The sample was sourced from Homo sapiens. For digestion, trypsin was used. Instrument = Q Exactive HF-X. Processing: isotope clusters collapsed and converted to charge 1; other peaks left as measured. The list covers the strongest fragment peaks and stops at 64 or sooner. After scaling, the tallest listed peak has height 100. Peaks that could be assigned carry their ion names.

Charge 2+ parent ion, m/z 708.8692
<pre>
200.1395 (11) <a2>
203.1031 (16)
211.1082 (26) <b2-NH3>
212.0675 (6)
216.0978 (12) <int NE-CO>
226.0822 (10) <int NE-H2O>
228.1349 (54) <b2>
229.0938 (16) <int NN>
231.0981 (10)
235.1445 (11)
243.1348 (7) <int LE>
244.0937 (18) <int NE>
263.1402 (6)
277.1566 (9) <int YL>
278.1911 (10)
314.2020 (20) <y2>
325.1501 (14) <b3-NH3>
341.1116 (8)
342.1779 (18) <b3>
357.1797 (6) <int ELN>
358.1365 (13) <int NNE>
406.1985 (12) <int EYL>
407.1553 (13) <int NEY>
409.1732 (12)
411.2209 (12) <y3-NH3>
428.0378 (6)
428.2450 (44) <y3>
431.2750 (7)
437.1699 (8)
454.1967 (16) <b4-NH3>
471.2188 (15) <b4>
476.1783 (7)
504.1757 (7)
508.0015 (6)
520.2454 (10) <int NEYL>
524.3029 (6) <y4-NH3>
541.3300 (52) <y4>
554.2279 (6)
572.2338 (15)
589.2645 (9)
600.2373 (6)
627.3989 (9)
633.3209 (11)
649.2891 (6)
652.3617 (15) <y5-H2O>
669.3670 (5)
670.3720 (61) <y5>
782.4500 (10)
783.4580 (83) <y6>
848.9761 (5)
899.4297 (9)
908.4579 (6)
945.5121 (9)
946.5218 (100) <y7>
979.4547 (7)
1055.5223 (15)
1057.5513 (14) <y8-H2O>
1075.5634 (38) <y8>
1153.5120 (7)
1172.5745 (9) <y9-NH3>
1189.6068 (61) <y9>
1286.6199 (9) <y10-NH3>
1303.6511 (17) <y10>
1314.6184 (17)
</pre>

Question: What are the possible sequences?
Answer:
1. LNNEYLELNYK(+4) | 0.99

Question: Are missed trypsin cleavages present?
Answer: Zero missed sites.

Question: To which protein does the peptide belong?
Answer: Neprilysin (MME, P08473), residues 493 to 503.